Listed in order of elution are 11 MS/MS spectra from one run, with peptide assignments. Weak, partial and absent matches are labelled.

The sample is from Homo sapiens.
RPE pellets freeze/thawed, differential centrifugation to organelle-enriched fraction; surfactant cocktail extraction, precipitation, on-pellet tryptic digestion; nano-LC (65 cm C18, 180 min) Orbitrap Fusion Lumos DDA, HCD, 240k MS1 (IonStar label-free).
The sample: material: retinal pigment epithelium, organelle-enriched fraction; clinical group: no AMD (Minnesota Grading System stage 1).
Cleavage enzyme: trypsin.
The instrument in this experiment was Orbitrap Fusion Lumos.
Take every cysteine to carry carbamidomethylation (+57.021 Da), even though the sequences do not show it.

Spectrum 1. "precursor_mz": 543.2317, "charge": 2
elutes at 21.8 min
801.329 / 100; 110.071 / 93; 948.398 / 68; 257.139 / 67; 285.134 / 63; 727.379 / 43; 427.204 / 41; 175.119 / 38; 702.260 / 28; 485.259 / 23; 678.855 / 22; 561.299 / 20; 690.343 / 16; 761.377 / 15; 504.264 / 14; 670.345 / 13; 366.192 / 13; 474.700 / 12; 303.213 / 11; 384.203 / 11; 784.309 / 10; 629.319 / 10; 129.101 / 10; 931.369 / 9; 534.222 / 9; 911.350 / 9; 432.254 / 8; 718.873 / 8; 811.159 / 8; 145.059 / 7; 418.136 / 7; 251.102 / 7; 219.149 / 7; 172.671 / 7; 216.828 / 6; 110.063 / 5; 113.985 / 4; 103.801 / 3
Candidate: HFVCDHDR (0.99)
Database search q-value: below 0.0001 | From protein: Prolow-density lipoprotein receptor-related protein 1 (LRP1, Q07954) | Taxon: Homo sapiens
Peaks accounted for: 110.071 H immonium | 175.119 y1 | 257.139 a2 | 285.134 b2 | 366.192 b3-H2O | 384.203 b3 | 427.204 y3 | 474.700 y7++ | 534.222 precursor-H2O++ | 702.260 y5 | 784.309 y6-NH3 | 801.329 y6 | 911.350 b7 | 931.369 y7-NH3 | 948.398 y7
Probably mixed in: DGPVRPQNAEEEKR (3+, m/z 542.27): 303.213 y2 | 432.254 y3 | 561.299 y4 | 690.343 y5 | 761.377 y6

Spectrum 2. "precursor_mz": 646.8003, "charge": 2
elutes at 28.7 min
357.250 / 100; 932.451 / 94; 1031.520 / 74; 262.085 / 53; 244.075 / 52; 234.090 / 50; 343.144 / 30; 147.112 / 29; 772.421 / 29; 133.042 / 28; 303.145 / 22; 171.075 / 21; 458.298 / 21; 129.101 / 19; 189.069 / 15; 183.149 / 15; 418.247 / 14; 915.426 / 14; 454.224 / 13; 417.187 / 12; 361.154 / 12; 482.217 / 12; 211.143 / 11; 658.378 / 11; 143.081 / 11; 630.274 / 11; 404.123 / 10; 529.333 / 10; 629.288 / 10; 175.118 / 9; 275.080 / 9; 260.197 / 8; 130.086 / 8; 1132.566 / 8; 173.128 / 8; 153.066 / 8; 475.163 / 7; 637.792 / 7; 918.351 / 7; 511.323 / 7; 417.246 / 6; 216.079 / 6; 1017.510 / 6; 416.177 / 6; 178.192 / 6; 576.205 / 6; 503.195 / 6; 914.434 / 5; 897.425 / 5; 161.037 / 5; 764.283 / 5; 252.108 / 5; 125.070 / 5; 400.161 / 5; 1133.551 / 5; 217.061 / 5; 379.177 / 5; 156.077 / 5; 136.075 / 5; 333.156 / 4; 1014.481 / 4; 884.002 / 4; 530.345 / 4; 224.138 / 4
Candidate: CTVCNEATPIK (0.99)
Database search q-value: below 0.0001 | From protein: Type 2 phosphatidylinositol 4,5-bisphosphate 4-phosphatase (PIP4P2, Q8N4L2) | Taxon: Homo sapiens
Peaks accounted for: 129.101 y1-H2O | 130.086 y1-NH3 | 133.042 a1 | 147.112 y1 | 183.149 int. PI-CO | 211.143 int. PI | 234.090 a2 | 244.075 b2-H2O | 260.197 y2 | 262.085 b2 | 275.080 int. CN | 333.156 a3 | 343.144 b3-H2O | 357.250 y3 | 361.154 b3 | 404.123 int. CNE | 416.177 int. NEAT | 458.298 y4 | 475.163 int. CNEA | 503.195 int. VCNE | 511.323 y5-H2O | 529.333 y5 | 637.792 precursor-H2O++ | 658.378 y6 | 772.421 y7 | 914.434 y8-H2O | 915.426 y8-NH3 | 918.351 b8-H2O | 932.451 y8 | 1031.520 y9 | 1132.566 y10

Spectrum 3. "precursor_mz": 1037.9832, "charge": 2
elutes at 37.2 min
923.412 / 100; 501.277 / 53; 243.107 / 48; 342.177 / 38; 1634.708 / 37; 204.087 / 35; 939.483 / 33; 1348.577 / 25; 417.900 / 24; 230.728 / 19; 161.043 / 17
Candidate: NQVVSSTNGELNTDDPTAGR (0.60) / something unlisted (0.40)
Peaks accounted for: 243.107 b2 | 342.177 b3 | 501.277 y5 | 1634.708 y16

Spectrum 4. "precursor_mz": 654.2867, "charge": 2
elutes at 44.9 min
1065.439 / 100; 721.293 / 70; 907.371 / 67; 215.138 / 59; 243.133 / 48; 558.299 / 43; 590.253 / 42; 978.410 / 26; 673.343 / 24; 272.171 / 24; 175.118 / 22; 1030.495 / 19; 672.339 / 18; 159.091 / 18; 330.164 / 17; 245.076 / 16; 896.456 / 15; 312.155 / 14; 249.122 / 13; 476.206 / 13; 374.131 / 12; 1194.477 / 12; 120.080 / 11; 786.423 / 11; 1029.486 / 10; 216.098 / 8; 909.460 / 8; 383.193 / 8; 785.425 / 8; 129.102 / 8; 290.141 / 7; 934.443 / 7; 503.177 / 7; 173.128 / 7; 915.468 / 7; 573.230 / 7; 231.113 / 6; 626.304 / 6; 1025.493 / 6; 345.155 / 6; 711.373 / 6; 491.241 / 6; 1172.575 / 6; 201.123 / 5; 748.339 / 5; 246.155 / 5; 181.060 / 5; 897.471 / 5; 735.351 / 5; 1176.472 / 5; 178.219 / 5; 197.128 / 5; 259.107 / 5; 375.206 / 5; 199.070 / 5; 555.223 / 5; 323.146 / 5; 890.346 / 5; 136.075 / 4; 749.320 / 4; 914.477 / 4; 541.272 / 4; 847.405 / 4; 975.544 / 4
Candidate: IESAWMNGEDR (0.99)
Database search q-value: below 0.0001 | From protein: Low-density lipoprotein receptor-related protein 2 (LRP2, P98164) | Taxon: Homo sapiens
Peaks accounted for: 159.091 W immonium | 175.118 y1 | 215.138 a2 | 243.133 b2 | 245.076 int. ED | 290.141 y2 | 312.155 b3-H2O | 330.164 b3 | 345.155 int. SAW | 383.193 b4-H2O | 476.206 y4 | 573.230 y5-NH3 | 590.253 y5 | 721.293 y6 | 890.346 y7-NH3 | 907.371 y7 | 978.410 y8 | 1065.439 y9 | 1176.472 y10-H2O | 1194.477 y10

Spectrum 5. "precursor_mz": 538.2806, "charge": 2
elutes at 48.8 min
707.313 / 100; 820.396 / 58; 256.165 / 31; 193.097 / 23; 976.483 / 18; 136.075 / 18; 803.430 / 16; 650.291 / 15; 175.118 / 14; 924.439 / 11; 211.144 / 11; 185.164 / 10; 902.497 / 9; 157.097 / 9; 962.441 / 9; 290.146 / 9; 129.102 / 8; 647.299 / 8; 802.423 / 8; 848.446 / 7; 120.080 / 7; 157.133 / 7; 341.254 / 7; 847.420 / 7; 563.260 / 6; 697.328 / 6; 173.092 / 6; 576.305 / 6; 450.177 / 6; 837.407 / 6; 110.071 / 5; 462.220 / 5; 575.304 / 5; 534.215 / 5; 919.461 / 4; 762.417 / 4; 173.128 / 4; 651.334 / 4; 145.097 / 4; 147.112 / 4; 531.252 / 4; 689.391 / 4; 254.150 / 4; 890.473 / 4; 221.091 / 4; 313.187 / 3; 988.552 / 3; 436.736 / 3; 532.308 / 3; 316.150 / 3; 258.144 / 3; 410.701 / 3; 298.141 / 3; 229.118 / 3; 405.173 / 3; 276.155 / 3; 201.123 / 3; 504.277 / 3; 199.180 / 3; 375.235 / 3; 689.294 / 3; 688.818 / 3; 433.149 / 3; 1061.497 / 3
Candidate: VGVIGSICDR (0.99)
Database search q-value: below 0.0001 | From protein: Multiple epidermal growth factor-like domains protein 9 (MEGF9, Q9H1U4) | Taxon: Homo sapiens
Peaks accounted for: 129.102 a2 | 157.097 b2 | 173.128 int. SI-CO | 175.118 y1 | 201.123 int. SI | 256.165 b3 | 258.144 int. IGS | 290.146 y2 | 410.701 y7++ | 433.149 y3-NH3 | 450.177 y3 | 563.260 y4 | 650.291 y5 | 707.313 y6 | 820.396 y7 | 919.461 y8 | 976.483 y9

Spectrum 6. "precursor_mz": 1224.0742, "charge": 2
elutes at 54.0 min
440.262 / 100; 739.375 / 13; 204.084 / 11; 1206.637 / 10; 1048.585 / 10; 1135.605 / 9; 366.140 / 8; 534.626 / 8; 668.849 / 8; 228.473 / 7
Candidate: ASCDAGPMVASHQSPLVSPDPPAR (0.60) / something unlisted (0.40)
Peaks accounted for: 440.262 y4 | 739.375 y7 | 1048.585 y10 | 1135.605 y11

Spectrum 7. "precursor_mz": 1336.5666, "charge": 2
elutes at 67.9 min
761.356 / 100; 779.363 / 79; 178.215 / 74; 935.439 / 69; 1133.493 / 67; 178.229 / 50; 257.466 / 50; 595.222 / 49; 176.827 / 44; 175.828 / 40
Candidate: SPECDKDTSICTDLDGVALCQCK (0.60) / something unlisted (0.40)
Peaks accounted for: 595.222 y4 | 779.363 y6 | 935.439 y8 | 1133.493 b10

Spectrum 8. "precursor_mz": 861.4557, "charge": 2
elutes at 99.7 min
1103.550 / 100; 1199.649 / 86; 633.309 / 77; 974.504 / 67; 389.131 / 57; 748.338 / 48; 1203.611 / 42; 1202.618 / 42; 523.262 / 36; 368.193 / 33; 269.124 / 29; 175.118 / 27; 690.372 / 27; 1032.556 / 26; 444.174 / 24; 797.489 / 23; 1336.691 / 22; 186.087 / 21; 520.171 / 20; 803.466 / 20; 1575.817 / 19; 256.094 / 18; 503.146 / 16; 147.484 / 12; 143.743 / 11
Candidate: NATVHPGLELPLMMAK (0.90)
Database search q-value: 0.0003 | From protein: Phosphoribosyl pyrophosphate synthase-associated protein 1 (PRPSAP1, Q14558) | Taxon: Homo sapiens
Peaks accounted for: 186.087 b2 | 269.124 b3-H2O | 368.193 b4-H2O | 523.262 b5 | 690.372 y6 | 803.466 y7 | 1032.556 b10 | 1199.649 y11 | 1336.691 y12 | 1575.817 b15
Probably mixed in: DSADMVELLDGYTHR (2+, m/z 861.39): 175.118 y1 | 389.131 b4 | 520.171 b5 | 633.309 y5 | 748.338 y6 | 974.504 y8 | 1103.550 y9 | 1202.618 y10

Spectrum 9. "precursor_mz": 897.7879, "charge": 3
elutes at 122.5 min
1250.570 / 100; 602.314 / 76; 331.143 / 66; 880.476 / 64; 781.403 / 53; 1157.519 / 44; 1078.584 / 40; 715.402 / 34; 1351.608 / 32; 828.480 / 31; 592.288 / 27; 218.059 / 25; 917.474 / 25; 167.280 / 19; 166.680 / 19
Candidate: HVASCLLVSDTSTELSYILPSEAAK (0.90)
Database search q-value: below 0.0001 | From protein: ATP-binding cassette sub-family A member 2 (ABCA2, Q9BZC7) | Taxon: Homo sapiens
Peaks accounted for: 592.288 b11++ | 602.314 y6 | 715.402 y7 | 781.403 b7 | 828.480 y8 | 880.476 b8 | 1078.584 y10

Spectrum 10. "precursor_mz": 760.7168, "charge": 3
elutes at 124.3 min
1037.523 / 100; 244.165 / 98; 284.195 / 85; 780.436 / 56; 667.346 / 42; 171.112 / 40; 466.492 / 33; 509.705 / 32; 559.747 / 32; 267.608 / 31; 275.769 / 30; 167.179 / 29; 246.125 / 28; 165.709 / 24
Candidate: GLLLSCIEDKNPCIFFEPK (0.90)
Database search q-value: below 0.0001 | From protein: 2-oxoisovalerate dehydrogenase subunit beta, mitochondrial (BCKDHB, P21953) | Taxon: Homo sapiens
Peaks accounted for: 171.112 b2 | 244.165 y2 | 284.195 b3 | 667.346 y5 | 780.436 y6 | 1037.523 y8

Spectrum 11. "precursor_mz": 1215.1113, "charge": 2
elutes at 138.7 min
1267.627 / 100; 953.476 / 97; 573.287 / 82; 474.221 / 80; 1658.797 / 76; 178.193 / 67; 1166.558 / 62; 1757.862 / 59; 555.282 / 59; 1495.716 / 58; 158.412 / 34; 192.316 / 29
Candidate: DSTVAVVVYDITNVNSFQQTTK (0.85) / something unlisted (0.15)
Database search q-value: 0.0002 | From protein: Ras-related protein Rab-6A (RAB6A, P20340) | Taxon: Homo sapiens
Peaks accounted for: 474.221 b5 | 555.282 b6-H2O | 573.287 b6 | 953.476 y8 | 1166.558 y10 | 1267.627 y11 | 1495.716 y13 | 1658.797 y14 | 1757.862 y15